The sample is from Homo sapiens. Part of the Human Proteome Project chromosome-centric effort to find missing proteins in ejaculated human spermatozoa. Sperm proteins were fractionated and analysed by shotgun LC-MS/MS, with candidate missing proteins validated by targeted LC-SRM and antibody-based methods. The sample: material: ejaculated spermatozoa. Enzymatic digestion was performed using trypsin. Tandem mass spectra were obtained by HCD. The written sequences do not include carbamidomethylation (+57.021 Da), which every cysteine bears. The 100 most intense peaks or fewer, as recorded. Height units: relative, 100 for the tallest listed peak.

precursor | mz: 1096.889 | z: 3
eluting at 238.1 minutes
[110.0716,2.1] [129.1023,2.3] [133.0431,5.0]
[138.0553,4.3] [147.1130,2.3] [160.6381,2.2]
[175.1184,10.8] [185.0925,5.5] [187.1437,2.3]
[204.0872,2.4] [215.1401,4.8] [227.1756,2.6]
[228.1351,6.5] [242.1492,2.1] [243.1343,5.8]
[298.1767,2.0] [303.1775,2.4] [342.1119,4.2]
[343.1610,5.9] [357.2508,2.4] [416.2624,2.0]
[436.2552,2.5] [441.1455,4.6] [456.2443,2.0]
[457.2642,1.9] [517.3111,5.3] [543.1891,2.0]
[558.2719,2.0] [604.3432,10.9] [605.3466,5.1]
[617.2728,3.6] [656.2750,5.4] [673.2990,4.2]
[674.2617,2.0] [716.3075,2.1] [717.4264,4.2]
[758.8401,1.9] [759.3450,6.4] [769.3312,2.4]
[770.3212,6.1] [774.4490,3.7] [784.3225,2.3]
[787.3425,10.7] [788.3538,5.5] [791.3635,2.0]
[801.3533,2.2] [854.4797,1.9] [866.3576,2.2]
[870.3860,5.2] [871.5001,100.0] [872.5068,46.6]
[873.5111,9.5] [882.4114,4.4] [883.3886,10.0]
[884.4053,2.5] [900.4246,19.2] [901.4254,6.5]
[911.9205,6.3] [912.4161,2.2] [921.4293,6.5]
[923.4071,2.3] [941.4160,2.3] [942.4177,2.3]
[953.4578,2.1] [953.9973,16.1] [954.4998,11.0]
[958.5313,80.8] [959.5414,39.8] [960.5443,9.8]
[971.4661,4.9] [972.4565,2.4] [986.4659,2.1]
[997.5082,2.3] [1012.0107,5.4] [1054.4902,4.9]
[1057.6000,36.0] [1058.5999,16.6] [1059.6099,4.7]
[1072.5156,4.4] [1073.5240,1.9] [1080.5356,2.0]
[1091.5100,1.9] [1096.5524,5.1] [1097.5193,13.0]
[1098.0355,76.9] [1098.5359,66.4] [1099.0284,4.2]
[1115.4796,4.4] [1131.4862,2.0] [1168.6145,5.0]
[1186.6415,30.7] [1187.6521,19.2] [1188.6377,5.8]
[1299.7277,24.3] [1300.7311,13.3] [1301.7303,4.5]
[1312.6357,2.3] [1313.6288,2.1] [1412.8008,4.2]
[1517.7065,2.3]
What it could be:
#1 VQDNGCLIACGSQLGTTTLLEVSPGLSTLQR, 0.99
PTMs: only the fixed ones
Formula: C137H234N40O49S2
Calculated monoisotopic mass: 3287.6490 Da
Explained intensity: 64%
Protein match: Dynein axonemal intermediate chain 2 (DNAI2, Q9GZS0)
Position in protein: 460-490
Species: Homo sapiens
Labelled peaks: 175.1184 (y1) | 303.1775 (y2) | 416.2624 (y3) | 517.3111 (y4) | 604.3432 (y5) | 717.4264 (y6) | 774.4490 (y7) | 871.5001 (y8) | 436.2552 (y8++) | 958.5313 (y9) | 1057.6000 (y10) | 1186.6415 (y11) | 1299.7277 (y12) | 1412.8008 (y13) | 228.1351 (b2) | 343.1610 (b3) | 674.2617 (b6) | 787.3425 (b7) | 900.4246 (b8) | 971.4661 (b9) | 1131.4862 (b10) | 854.4797 (y8-NH3) | 769.3312 (b7-H2O) | 770.3212 (b7-NH3) | 882.4114 (b8-H2O) | 883.3886 (b8-NH3) | 953.4578 (b9-H2O) | 759.3450 (a7) | 185.0925 (int(SP)) | 187.1437 (int(TL-CO)) | 215.1401 (int(TL)) | 227.1756 (int(LI)) | 242.1492 (int(QL)) | 243.1343 (int(LE)) | 456.2443 (int(PGLST)) | 457.2642 (int(TLLE)) | 133.0431 (immonium C(cam)) | 605.3466 (y5 M+1) | 872.5068 (y8 M+1) | 873.5111 (y8 M+2) | 901.4254 (b8 M+1) | 959.5414 (y9 M+1) | 960.5443 (y9 M+2) | 1058.5999 (y10 M+1) | 1059.6099 (y10 M+2) | 1187.6521 (y11 M+1) | 1300.7311 (y12 M+1) | 1301.7303 (y12 M+2)